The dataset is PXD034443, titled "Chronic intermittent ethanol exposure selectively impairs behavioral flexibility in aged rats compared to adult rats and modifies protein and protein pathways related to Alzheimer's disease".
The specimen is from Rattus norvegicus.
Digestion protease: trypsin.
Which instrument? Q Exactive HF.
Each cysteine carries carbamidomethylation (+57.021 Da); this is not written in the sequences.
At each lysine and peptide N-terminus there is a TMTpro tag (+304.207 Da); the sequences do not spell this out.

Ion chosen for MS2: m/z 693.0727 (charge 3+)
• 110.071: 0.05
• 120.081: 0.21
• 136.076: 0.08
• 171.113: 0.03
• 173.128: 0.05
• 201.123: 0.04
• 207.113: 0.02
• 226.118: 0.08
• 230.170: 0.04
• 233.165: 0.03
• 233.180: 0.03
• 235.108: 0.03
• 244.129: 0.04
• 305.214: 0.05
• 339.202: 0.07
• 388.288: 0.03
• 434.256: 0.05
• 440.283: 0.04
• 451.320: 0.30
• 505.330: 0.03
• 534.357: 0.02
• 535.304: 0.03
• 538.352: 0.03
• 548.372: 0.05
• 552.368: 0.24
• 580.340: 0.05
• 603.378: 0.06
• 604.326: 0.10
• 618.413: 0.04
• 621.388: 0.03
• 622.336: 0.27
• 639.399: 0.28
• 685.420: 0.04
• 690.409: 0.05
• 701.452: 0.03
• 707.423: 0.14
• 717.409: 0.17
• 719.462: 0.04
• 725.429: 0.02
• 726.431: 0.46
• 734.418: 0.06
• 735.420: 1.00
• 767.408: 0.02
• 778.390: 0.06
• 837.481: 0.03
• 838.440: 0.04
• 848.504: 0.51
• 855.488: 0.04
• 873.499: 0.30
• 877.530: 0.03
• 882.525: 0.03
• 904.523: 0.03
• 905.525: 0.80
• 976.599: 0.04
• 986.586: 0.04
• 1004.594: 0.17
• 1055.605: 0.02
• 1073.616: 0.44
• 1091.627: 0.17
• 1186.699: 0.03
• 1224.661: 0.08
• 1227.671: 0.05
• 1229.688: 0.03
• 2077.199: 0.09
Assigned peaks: 451.320 is y1 +K, 552.368 is y2 +T, 639.399 is y3 +S, 726.431 is y4 +S, 873.499 is y5 +F, 986.586 is y6 +L, 1073.616 is y7 +S, 434.256 is b1 +E, 535.304 is b2 +T, 622.336 is b3 +S, 735.420 is b4 +I, 848.504 is b5 +I, 905.525 is b6 +G, 1004.594 is b7 +V, 1091.627 is b8 +S, 534.357 is y2-H2O, 621.388 is y3-H2O, 855.488 is y5-H2O, 1055.605 is y7-H2O, 604.326 is b3-H2O, 717.409 is b4-H2O, 1186.699 is b9-H2O, 707.423 is a4, 877.530 is a6, 976.599 is a7, 2077.199 is parent, 171.113 is internal-IG, 173.128 is internal-SI-CO, 201.123 is internal-SI, 207.113 is internal-FS-CO, 226.118 is internal-GVS-H2O, 235.108 is internal-FS, 244.129 is internal-GVS, 120.081 is imm. F, 305.214 is intact tag
Best match: ETSIIGVSLFSSTK, 0.99
Formula: C81[13C]14H159N17[15N]4O29
Theoretical neutral mass: 2076.1964 Da
Bonds covered: 13 of 13
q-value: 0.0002
From protein: Quinone oxidoreductase (Cryz, Q6AYT0)
Order taken from the database: none